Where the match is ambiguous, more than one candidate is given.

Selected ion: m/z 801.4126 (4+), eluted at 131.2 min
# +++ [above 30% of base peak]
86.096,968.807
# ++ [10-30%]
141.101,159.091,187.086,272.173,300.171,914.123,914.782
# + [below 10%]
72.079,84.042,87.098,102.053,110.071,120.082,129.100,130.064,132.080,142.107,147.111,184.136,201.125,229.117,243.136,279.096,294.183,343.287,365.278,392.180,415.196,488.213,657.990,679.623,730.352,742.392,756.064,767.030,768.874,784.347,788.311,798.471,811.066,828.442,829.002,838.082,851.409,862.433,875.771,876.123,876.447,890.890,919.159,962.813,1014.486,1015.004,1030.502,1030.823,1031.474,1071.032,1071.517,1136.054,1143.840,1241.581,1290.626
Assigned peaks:
147.111: y1 +K
294.183: y2 +F
862.433: y7
1290.626: y10 +IWE
1014.486: y17++
1071.032: y18++ +L
838.082: y21+++ +LEE
875.771: y22+++ +L
914.123: y23+++ +D
1030.502: y25+++ +WY
300.171: b2 +LW
129.100: y1-H2O
272.173: a2
392.180: int. YDL
86.096: imm L/I
102.053: imm E
110.071: imm H
120.082: imm F
159.091: imm W
87.098: imm L/I isotope
Likeliest peptide: LWYDLLEELGHTEAELIWERPADEFK
Conf.: strong
Molecular formula: C149H216N34O45
Monoisotopic mass: 3201.5659 Da
Error: +17.3 ppm
Matched intensity: 39%
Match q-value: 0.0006
Organism: Haloferax mediterranei
Observed mass: 3201.621 Da

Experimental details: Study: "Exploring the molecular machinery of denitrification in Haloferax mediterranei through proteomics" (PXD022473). The origin of the sample is Haloferax mediterranei ATCC 33500. The study characterises the membrane proteome of the haloarchaeon Haloferax mediterranei grown anaerobically with nitrate (denitrifying conditions). Membranes were solubilised with Triton X-100 into micelles, which were enriched for denitrification enzymes by two anion-exchange chromatography steps, and the crude extract and eluates were analysed by LC-MS/MS. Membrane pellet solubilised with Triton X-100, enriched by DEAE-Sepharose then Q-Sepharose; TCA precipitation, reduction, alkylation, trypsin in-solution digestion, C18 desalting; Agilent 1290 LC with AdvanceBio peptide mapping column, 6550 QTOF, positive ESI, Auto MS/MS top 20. Sample conditions: strain: R-4 (ATCC 33500); material: membrane fraction (detergent micelles); genotype: wild type; treatment: anaerobic with 50 mM nitrate (denitrifying); time: 6 days anaerobic incubation; medium: 20% salt water with 0.5% yeast extract; extract: Triton X-100 solubilised membrane proteins; method: reversed-phase peptide LC, positive ESI QTOF, Auto MS/MS. The digestion used trypsin. Peptides were fragmented with CID.